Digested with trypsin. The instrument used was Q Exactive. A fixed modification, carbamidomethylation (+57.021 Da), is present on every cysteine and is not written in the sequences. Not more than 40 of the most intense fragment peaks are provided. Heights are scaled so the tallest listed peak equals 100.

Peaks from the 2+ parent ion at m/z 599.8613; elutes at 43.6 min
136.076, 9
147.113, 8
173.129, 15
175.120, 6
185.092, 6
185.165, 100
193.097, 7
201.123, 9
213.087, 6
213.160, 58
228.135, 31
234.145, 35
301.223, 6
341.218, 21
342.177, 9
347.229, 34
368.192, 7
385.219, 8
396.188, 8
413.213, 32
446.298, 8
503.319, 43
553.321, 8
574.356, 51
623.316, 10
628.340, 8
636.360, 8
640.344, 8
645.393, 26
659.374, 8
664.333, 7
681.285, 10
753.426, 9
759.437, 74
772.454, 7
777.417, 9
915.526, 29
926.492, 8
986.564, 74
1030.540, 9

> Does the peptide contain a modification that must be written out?
Yes, this peptide carries formylation on K4.

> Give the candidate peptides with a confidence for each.
1. VLAK(fo)NAAGVISK (prob. 0.90)

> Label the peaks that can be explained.
147.113: y_1 | 173.129: internal-IS-CO | 185.165: a_2 | 201.123: internal-IS | 213.160: b_2 | 228.135: internal-AK(fo) | 234.145: y_2 | 341.218: internal-LAK(fo) | 342.177: internal-AK(fo)N | 347.229: y_3 | 413.213: internal-AK(fo)NA | 446.298: y_4 | 503.319: y_5 | 574.356: y_6 | 645.393: y_7 | 753.426: b_8 | 759.437: y_8 | 915.526: y_9 | 986.564: y_10

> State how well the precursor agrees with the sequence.
A theoretical m/z of 599.8613 puts the error at -0.1 ppm.